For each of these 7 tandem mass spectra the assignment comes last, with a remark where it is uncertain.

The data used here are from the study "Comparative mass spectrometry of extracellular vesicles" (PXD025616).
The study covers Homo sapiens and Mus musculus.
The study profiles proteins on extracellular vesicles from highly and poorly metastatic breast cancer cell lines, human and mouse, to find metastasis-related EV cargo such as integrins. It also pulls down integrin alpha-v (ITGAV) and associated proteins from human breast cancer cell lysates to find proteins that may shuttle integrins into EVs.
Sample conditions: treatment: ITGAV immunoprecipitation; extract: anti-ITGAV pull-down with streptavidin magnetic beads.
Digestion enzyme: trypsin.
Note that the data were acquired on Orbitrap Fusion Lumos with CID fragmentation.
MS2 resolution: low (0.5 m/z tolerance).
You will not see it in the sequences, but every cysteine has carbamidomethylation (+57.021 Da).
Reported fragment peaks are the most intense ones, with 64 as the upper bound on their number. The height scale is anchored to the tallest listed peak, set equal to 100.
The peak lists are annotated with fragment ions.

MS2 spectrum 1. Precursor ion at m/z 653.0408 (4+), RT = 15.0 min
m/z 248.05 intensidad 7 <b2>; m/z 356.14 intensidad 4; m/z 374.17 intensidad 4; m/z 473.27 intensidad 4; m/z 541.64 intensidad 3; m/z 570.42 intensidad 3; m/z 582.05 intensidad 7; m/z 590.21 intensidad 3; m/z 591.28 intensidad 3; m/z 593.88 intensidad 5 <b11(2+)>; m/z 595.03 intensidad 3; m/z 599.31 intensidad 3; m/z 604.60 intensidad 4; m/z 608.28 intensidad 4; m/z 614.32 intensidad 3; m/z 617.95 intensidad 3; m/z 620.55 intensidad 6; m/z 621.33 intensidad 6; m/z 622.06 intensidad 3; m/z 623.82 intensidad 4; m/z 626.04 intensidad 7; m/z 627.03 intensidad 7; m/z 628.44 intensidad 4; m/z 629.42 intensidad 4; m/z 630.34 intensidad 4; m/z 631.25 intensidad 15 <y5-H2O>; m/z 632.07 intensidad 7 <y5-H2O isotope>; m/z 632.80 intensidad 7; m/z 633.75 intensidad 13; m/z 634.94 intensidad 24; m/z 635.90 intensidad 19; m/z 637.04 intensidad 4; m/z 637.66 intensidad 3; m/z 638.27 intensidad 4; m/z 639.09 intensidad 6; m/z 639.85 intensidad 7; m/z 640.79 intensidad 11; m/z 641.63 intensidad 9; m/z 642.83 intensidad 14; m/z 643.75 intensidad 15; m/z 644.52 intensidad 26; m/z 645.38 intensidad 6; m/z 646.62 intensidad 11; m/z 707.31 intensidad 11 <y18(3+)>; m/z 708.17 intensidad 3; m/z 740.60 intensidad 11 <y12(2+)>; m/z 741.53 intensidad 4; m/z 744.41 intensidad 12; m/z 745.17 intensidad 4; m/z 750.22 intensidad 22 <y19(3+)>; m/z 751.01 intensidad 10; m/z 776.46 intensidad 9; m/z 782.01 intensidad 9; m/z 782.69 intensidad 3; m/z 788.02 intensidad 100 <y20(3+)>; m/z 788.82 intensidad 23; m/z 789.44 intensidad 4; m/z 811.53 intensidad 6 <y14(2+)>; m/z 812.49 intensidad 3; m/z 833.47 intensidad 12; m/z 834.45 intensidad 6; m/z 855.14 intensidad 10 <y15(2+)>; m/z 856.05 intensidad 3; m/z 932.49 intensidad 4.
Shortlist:
1. SCIECHLSAAGQAREECVDKCK selected as M+1 0.55

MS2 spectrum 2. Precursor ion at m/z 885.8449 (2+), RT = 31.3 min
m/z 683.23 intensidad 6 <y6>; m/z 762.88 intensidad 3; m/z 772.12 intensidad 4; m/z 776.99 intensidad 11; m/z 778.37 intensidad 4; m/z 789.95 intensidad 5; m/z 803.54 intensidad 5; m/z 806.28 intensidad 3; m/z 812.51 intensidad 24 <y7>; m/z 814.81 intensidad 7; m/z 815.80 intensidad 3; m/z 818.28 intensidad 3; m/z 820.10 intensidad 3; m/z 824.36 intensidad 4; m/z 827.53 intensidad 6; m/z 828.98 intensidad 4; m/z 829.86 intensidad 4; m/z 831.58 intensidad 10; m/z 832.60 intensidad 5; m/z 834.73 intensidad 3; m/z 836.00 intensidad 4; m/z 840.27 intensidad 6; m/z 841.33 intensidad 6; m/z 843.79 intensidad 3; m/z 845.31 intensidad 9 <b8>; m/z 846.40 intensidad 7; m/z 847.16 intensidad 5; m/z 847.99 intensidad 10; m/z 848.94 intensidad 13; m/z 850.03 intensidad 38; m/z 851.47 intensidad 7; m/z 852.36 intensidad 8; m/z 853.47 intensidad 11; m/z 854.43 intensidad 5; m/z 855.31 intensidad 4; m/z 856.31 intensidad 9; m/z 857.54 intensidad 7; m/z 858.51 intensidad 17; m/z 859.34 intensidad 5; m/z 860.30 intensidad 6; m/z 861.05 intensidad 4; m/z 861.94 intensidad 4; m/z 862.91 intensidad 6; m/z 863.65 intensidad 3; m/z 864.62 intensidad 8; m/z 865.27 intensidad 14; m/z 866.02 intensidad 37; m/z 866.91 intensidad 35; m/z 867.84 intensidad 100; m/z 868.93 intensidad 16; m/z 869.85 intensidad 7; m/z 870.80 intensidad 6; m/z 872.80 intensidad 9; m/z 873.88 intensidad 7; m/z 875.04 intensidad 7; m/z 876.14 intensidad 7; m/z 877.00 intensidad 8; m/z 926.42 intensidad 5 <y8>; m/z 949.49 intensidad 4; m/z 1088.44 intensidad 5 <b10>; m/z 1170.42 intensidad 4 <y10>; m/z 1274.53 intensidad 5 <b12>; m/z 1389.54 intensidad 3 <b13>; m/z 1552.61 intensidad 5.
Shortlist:
1. LSVDGEDENEGEDYAE 0.90

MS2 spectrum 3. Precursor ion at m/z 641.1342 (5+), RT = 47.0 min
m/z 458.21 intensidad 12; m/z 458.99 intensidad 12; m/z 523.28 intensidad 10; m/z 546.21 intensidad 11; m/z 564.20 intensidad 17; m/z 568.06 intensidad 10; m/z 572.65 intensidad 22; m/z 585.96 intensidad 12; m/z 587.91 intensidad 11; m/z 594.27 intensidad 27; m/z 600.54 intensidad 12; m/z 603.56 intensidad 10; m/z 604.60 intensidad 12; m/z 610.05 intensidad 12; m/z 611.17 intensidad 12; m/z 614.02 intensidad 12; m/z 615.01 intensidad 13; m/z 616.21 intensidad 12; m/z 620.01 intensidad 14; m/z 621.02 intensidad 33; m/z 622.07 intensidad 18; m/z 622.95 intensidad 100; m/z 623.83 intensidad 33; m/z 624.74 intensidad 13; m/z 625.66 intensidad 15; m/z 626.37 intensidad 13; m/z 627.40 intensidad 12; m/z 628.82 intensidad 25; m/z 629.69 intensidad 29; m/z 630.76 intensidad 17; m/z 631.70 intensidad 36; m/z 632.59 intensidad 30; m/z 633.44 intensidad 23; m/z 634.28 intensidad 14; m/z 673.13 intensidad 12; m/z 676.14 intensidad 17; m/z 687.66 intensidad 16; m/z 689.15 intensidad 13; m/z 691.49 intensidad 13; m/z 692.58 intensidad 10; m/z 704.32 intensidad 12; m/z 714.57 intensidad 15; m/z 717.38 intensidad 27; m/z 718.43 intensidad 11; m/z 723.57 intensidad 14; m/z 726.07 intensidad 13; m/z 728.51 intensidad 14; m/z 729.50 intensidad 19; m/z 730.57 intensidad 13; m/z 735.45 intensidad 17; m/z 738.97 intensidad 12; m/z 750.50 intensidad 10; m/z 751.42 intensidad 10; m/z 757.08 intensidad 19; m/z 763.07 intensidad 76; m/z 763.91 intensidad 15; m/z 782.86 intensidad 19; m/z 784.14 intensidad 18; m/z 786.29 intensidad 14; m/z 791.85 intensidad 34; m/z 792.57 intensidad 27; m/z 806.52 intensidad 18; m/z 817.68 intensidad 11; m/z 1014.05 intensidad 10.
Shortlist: unknown

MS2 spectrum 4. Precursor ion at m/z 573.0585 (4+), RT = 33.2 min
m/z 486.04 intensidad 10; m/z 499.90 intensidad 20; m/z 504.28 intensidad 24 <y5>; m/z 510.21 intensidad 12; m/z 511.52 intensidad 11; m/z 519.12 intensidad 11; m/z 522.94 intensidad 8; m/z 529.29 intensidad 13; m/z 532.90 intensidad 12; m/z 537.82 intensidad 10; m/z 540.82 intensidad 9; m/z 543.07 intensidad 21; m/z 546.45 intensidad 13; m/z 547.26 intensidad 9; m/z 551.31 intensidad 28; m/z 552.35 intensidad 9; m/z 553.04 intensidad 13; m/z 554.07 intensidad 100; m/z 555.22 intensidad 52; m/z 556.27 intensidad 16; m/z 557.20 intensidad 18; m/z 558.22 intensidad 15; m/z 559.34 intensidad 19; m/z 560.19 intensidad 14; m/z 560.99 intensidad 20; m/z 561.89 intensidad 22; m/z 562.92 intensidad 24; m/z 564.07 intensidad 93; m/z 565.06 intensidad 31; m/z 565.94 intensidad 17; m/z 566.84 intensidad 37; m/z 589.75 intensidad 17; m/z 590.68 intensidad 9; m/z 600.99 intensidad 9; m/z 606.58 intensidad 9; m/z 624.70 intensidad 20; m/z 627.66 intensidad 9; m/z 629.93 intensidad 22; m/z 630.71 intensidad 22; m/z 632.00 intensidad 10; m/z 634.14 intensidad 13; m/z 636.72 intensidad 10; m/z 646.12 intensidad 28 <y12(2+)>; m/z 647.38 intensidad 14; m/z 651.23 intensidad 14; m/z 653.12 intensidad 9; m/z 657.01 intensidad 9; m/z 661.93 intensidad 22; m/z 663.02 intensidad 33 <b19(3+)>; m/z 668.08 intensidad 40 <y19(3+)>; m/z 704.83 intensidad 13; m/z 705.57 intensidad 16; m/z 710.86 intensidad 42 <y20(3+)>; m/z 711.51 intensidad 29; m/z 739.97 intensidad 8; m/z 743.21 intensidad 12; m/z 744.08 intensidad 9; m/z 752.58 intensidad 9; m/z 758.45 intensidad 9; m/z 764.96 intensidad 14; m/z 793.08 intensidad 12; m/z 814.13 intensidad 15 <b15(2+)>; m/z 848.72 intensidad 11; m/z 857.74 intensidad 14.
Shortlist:
1. ASELARAEGIPRIYVSANSGAR selected as M+1 0.98

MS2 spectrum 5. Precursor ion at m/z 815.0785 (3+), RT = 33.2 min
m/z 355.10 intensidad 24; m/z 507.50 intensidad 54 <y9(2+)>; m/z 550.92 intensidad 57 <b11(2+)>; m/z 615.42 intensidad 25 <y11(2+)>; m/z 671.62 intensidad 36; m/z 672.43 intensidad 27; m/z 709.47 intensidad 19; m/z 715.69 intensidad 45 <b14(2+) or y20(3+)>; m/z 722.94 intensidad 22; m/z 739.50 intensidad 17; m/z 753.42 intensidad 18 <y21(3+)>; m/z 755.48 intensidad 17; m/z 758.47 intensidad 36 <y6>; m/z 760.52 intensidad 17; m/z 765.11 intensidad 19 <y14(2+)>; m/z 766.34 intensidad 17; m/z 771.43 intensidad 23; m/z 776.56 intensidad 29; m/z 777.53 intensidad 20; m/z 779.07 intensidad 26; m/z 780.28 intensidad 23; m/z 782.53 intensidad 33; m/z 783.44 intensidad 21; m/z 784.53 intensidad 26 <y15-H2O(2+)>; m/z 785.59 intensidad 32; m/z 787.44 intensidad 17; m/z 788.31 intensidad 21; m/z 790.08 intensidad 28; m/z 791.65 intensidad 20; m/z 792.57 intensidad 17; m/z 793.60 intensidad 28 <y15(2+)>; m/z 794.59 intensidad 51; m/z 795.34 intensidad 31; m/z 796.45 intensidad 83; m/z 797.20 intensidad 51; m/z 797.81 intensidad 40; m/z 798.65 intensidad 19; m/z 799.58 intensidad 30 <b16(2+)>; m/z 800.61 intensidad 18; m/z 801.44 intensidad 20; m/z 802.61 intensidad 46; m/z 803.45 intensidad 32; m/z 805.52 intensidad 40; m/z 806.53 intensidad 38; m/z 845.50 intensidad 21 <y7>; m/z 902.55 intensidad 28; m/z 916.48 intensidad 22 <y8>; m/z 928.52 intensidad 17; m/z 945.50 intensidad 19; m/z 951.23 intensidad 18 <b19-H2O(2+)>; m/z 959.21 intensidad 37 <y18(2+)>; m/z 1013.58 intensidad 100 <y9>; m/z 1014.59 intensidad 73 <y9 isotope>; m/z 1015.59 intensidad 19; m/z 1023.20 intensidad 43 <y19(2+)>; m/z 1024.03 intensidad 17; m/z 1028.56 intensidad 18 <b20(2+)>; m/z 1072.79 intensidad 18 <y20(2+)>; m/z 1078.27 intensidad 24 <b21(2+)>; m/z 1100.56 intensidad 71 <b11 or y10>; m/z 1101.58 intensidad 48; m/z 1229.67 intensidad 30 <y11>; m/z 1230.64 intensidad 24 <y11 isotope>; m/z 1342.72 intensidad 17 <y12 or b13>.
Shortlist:
1. ANLVKNGCGGEIESPASSFHVLR selected as M+1 0.95

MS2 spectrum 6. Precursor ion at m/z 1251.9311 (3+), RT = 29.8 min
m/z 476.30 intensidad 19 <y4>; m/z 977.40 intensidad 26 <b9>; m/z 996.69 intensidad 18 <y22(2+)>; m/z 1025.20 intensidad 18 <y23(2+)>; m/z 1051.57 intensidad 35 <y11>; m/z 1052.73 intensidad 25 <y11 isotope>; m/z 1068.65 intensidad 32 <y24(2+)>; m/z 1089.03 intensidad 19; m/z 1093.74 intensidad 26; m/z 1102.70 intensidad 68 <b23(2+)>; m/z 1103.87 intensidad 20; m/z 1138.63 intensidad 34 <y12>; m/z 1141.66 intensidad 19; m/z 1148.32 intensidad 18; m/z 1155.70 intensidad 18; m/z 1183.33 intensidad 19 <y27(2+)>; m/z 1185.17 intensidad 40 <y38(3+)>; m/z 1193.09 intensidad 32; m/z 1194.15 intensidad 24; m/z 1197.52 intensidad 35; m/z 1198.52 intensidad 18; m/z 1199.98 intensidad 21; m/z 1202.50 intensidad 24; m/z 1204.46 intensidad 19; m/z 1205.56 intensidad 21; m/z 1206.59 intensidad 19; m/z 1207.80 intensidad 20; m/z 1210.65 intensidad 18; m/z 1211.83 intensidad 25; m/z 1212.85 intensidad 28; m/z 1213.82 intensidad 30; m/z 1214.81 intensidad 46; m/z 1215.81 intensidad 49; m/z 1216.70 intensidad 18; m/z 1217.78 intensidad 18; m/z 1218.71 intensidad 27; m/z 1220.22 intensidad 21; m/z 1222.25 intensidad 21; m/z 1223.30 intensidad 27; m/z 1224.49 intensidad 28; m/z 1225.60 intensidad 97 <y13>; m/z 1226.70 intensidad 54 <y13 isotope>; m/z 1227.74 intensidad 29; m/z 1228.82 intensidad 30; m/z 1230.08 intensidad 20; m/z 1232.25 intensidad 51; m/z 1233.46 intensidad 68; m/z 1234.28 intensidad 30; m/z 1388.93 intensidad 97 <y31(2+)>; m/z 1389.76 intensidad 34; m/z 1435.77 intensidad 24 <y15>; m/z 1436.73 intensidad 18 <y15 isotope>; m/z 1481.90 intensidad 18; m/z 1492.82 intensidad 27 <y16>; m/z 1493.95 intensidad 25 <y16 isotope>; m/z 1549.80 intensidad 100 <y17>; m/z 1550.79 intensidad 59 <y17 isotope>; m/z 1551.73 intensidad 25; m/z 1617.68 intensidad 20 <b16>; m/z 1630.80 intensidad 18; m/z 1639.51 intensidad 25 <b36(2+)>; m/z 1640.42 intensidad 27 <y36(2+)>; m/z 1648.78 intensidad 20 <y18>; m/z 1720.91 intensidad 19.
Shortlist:
1. TVLCGTCGQPADKASASGSGAQVGGPISSGSSASSVTVTR selected as M+1 0.85

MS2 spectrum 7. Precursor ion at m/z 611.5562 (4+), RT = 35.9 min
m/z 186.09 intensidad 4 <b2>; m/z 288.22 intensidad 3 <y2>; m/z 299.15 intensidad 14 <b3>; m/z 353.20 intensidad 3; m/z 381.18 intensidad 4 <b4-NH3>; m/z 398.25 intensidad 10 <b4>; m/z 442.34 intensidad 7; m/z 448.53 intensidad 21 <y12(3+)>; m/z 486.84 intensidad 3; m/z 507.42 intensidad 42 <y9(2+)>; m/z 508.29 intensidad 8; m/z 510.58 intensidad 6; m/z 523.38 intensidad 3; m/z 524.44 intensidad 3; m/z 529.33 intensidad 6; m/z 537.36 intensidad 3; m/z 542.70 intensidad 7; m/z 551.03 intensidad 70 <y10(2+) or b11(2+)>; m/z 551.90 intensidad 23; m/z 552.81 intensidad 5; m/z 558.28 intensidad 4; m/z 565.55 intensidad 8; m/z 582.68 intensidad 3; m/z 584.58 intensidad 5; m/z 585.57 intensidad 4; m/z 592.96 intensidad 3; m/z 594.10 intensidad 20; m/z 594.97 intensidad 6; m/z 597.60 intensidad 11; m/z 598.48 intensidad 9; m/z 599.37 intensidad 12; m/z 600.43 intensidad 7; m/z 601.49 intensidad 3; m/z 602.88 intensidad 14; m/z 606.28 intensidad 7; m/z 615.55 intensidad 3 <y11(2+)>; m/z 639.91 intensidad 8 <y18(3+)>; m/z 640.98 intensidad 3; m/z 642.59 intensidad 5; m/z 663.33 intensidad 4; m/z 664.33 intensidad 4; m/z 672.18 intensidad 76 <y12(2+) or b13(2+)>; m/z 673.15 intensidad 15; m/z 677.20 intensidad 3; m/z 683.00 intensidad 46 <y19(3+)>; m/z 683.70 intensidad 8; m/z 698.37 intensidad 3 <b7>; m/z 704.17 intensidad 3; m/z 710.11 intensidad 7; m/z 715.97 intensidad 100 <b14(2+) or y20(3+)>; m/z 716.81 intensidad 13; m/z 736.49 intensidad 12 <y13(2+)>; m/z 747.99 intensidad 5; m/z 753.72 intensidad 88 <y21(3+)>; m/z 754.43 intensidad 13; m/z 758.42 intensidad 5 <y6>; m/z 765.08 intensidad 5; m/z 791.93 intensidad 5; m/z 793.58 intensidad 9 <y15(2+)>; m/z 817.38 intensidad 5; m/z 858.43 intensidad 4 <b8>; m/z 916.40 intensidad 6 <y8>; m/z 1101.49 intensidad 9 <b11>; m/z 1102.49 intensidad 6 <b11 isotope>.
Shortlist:
1. ANLVKN[Deamidated]GCGGEIESPASSFHVLR 0.95